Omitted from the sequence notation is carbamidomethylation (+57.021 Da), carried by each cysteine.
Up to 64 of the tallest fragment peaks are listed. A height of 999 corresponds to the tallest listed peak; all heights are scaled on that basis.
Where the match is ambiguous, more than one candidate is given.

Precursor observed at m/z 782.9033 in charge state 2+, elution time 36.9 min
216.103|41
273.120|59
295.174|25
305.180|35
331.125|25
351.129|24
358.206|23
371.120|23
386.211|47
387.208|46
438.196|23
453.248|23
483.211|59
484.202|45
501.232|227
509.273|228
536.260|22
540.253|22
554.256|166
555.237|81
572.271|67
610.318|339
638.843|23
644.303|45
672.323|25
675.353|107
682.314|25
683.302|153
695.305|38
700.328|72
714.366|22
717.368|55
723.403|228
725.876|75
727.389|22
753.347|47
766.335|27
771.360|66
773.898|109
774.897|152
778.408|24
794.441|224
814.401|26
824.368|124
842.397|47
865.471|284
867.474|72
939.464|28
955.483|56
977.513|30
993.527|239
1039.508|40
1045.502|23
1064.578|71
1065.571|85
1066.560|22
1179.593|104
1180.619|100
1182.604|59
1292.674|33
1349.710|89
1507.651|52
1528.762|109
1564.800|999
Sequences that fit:
  NTGLDAQAALTGFTGK (99%)
PTMs: none
Chemical formula: C67H109N19O24
Calculated monoisotopic mass: 1563.7893 Da
Mass error: +1.8 ppm
Bond coverage: 12 of 15
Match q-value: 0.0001
Organism: Caulobacter vibrioides
Peak assignments:
216.103|41 [unknown]
273.120|59 [b3]
295.174|25 [unknown]
305.180|35 [y3]
331.125|25 [unknown]
351.129|24 [unknown]
358.206|23 [a4]
371.120|23 [unknown]
386.211|47 [b4]
387.208|46 [unknown]
438.196|23 [unknown]
453.248|23 [unknown]
483.211|59 [b5-H2O]
484.202|45 [b5-NH3]
501.232|227 [b5]
509.273|228 [y5]
536.260|22 [unknown]
540.253|22 [unknown]
554.256|166 [b6-H2O]
555.237|81 [b6-NH3]
572.271|67 [b6]
610.318|339 [y6]
638.843|23 [unknown]
644.303|45 [unknown]
672.323|25 [unknown]
675.353|107 [y14^2]
682.314|25 [b7-H2O]
683.302|153 [b7-NH3]
695.305|38 [unknown]
700.328|72 [b7]
714.366|22 [unknown]
717.368|55 [y15-NH3^2]
723.403|228 [y7]
725.876|75 [y15^2]
727.389|22 [unknown]
753.347|47 [b8-H2O]
766.335|27 [unknown]
771.360|66 [b8]
773.898|109 [p-H2O^2]
774.897|152 [unknown]
778.408|24 [unknown]
794.441|224 [y8]
814.401|26 [a9]
824.368|124 [unknown]
842.397|47 [b9]
865.471|284 [y9]
867.474|72 [unknown]
939.464|28 [unknown]
955.483|56 [b10]
977.513|30 [unknown]
993.527|239 [y10]
1039.508|40 [b11-NH3]
1045.502|23 [unknown]
1064.578|71 [y11]
1065.571|85 [unknown]
1066.560|22 [unknown]
1179.593|104 [y12]
1180.619|100 [unknown]
1182.604|59 [unknown]
1292.674|33 [y13]
1349.710|89 [y14]
1507.651|52 [unknown]
1528.762|109 [unknown]
1564.800|999 [p]

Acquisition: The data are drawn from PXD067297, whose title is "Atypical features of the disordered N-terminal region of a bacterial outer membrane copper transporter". Sample species: Caulobacter vibrioides NA1000. Sample conditions: strain: NA1000; medium: PYE. The digestion used trypsin. What were the spectra measured on? timsTOF Pro.